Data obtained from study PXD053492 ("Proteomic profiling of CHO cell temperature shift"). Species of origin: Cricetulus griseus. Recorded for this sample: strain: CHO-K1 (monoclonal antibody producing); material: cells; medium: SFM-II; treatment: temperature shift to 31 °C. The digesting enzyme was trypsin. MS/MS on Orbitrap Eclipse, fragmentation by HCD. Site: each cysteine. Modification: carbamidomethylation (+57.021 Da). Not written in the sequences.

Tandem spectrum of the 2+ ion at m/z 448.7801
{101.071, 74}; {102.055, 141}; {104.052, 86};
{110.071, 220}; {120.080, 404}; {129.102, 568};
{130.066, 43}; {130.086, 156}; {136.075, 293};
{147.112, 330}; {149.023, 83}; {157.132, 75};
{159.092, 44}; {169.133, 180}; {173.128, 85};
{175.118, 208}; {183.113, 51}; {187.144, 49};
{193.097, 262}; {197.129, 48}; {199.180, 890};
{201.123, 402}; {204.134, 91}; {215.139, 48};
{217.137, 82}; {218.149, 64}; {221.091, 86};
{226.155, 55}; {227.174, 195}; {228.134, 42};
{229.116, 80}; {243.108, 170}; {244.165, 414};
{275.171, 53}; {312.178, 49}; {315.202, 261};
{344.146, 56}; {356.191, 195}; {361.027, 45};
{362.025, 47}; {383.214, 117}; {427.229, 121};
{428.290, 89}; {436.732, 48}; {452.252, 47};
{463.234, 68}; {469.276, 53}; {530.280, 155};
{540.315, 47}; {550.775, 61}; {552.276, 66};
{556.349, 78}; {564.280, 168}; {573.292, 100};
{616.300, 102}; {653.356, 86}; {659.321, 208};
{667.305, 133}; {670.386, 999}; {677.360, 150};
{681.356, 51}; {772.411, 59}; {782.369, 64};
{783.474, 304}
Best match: LLNQIAPK
Est. probability: 99%
Chemical formula: C41H73N11O11 | Error: -3.8 ppm | Cleavages seen: 7 of 7 | Measured neutral mass: 895.546 Da | Residues whose order the peaks leave open: none
Assigned peaks:
101.071,imm(Q)
129.102,y1-H2O
130.086,y1-NH3
147.112,y1
199.180,a2
226.155,y2-H2O
227.174,b2
244.165,y2
315.202,y3
356.191,LNQ internal
427.229,NQIA internal
428.290,y4
452.252,b4-NH3
469.276,b4
556.349,y5
653.356,y6-NH3
670.386,y6
783.474,y7